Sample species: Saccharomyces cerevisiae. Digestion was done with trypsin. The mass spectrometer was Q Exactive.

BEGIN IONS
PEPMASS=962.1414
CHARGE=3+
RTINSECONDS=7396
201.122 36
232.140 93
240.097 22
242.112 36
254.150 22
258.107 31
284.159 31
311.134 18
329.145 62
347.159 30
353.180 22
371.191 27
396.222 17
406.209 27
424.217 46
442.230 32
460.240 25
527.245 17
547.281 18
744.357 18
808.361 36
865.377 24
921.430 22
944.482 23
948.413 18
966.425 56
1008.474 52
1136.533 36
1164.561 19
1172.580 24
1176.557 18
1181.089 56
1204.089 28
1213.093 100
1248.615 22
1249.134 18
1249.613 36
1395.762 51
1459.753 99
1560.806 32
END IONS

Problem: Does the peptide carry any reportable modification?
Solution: Yes, namely oxidation on M22.

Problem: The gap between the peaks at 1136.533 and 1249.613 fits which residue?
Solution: A residue mass of 113.084, that of leucine or isoleucine (L/I), matches the observed gap of 113.080.

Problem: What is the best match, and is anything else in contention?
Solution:
#1 LSTSAPSENVNSHTPILQSLNM(ox)SLDGR	99%

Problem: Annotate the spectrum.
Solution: {"201.122": "b2", "232.140": "y2", "284.159": "b3-H2O", "371.191": "b4-H2O", "442.230": "b5-H2O", "460.240": "b5", "527.245": "PSENV internal", "547.281": "y5", "744.357": "y7-CH4SO", "808.361": "y7", "944.482": "y9-CH4SO", "1008.474": "y9", "1136.533": "y10", "1164.561": "y21++", "1204.089": "b23-H2O++", "1213.093": "b23++", "1248.615": "y23++", "1249.613": "y11", "1395.762": "y13-CH4SO", "1459.753": "y13", "1560.806": "y14"}

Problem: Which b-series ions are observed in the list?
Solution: b2, b5 and b23.

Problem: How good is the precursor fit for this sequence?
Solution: theoretical_mz=962.1417; error=-0.3 ppm.

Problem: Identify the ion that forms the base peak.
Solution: Peak at m/z 1213.093, assigned b23++: the first 23 residues (LSTSAPSENVNSHTPILQSLNMS), charge 2+.

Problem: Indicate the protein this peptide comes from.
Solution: Arrestin-related trafficking adapter 6 (ALY1, P36117), residues 754 to 780.